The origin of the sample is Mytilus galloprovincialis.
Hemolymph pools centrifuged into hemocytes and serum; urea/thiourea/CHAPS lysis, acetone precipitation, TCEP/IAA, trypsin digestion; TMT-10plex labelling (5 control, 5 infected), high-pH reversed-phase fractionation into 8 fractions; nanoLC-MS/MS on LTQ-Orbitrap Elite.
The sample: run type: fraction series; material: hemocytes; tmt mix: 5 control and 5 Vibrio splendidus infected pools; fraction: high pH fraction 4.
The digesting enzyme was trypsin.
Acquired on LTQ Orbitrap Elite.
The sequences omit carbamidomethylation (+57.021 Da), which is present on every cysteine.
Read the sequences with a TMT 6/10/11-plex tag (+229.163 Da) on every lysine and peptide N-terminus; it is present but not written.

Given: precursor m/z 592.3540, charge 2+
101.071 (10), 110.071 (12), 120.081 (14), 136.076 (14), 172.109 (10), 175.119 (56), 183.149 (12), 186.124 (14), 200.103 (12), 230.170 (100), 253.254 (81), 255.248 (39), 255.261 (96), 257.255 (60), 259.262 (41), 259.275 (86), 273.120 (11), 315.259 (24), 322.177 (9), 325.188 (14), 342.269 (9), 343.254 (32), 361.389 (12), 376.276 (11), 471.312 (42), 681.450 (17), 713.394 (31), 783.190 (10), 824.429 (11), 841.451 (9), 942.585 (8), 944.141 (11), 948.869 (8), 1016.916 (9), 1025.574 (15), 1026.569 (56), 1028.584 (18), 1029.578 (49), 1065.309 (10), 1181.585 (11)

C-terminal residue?
Arginine (R)

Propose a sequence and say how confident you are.
1) IQPINVDR (confidence 0.99)

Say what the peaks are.
230.170 (cleaved tag) | 175.119 (y1) | 471.312 (b2) | 343.254 (b1) | 713.394 (y6) | 315.259 (a1) | 681.450 (b4) | 325.188 (int. PIN) | 824.429 (y7-17) | 273.120 (y2-17) | 101.071 (Q immonium) | 841.451 (y7)

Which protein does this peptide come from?
Glycine cleavage system P protein (MGAL_10B068987, A0A8B6EPE6), residues 276 to 283.

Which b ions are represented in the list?
b1, b2 and b4.

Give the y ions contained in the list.
y1, y6 and y7.